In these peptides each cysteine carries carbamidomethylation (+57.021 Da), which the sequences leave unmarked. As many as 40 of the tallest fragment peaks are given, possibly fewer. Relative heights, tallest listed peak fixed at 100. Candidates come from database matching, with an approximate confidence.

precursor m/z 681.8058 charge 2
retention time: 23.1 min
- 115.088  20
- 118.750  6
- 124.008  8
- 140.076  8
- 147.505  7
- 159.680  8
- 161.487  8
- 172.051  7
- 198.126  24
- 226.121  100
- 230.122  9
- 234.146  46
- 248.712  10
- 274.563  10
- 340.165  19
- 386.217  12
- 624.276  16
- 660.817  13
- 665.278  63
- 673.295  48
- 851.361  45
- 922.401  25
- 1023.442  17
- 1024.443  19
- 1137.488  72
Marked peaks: 198.126 is a2 | 226.121 is b2 | 234.146 is y2 | 340.165 is b3 | 624.276 is y11-H2O^2+ | 665.278 is y6 | 673.295 is prec-NH3^2+ | 851.361 is y7 | 922.401 is y8 | 1023.442 is y9 | 1024.443 is y9 iso1 | 1137.488 is y10
Shortlist:
  PQNTAWSNDDSK: 0.99
Modifications: none
Precursor mass error: +9.0 ppm
Backbone bonds with an ion: 6 of 11
Taxon: Homo sapiens
Observed mass: 1361.597 Da

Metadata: The sample material stems from Homo sapiens. Frag. method: HCD.